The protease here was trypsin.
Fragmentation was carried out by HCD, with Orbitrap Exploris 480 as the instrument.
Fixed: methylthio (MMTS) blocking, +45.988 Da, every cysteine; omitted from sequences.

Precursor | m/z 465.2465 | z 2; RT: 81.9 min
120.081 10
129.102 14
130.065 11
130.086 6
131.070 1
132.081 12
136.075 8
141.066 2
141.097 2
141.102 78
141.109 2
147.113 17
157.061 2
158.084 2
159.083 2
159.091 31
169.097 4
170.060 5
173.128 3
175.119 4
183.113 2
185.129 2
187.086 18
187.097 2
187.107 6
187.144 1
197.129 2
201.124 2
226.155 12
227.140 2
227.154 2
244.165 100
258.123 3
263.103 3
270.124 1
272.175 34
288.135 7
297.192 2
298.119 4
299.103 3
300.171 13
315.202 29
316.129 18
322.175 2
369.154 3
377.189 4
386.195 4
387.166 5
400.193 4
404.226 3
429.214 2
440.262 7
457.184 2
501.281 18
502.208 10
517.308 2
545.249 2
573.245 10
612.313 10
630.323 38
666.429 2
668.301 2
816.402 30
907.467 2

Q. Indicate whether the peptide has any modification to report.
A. No reportable modification.

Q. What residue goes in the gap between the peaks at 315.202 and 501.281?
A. The separation is 186.079, consistent with tryptophan (W) at residue mass 186.079.

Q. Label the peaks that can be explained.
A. 147.113 y1 | 244.165 y2 | 315.202 y3 | 501.281 y4 | 630.323 y5 | 816.402 y6 | 300.171 b2 | 429.214 b3 | 129.102 y1-H2O | 130.086 y1-NH3 | 226.155 y2-H2O | 227.140 y2-NH3 | 297.192 y3-H2O | 612.313 y5-H2O | 400.193 y6-NH3 2+ | 272.175 a2 | 141.102 AP-CO internal | 169.097 AP internal | 258.123 WA internal | 288.135 WE-CO internal | 298.119 WE-H2O internal | 316.129 WE internal | 369.154 EWA-H2O internal | 387.166 EWA internal | 502.208 WEW internal | 573.245 WEWA internal | 159.091 Imm-W

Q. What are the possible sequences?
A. {"LWEWAPK": 0.99}

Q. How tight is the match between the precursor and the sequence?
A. Error in ppm: -2.4 (calculated m/z 465.2476).

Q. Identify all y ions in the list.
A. y1, y2, y3, y4, y5 and y6.